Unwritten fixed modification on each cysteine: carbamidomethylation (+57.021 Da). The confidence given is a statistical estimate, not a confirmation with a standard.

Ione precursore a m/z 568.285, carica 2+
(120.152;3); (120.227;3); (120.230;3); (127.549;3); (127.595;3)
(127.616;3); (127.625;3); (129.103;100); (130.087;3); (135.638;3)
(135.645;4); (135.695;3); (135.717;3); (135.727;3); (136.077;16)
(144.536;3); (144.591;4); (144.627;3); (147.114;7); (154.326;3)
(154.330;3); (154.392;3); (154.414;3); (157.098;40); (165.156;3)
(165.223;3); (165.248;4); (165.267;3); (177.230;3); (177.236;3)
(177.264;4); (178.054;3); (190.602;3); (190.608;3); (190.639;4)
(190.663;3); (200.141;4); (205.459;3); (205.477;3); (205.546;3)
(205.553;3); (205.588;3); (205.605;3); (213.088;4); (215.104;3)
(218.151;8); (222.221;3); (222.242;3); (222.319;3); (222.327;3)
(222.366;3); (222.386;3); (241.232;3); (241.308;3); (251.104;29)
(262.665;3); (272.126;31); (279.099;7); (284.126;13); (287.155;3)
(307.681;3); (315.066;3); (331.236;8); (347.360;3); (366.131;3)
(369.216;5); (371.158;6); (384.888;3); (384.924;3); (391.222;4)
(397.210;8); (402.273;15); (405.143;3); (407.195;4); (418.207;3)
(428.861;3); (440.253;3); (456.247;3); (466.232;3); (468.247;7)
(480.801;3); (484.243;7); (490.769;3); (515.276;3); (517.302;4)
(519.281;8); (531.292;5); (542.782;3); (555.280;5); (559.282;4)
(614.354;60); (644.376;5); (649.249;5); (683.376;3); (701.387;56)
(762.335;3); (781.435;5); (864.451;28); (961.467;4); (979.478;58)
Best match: GVDYSPDALAK (99%)
Formula: C50H78N12O18 | Bond coverage: 9 of 10 | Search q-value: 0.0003 | Measured neutral mass: 1134.555 Da | Cleavage: one end was not made by the enzyme
Fragment ions: 147.114: y1, 218.151: y2, 331.236: y3, 402.273: y4, 517.302: y5, 614.354: y6, 307.681: y6^2, 701.387: y7, 864.451: y8, 979.478: y9, 157.098: b2, 272.126: b3, 130.087: y1-NH3, 200.141: y2-H2O, 683.376: y7-H2O, 961.467: y9-H2O, 129.103: a2, 559.282: precursor-H2O^2, 213.088: int(PD), 215.104: int(VD), 251.104: int(YS), 279.099: int(DY), 284.126: int(PDA), 366.131: int(DYS), 371.158: int(SPDA), 397.210: int(PDAL), 468.247: int(PDALA), 136.077: immonium Y

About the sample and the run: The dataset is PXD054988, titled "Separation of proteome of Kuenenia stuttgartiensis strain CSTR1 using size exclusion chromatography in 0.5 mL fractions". The sample originates from Candidatus Kuenenia stuttgartensis. Recorded for this sample: run type: fraction series; strain: CSTR1; material: cell extract; extract: size exclusion fraction F3 (0.5 mL); fraction: F3. The peptides come from proteins digested with trypsin. Recorded with HCD fragmentation (instrument: Orbitrap Fusion).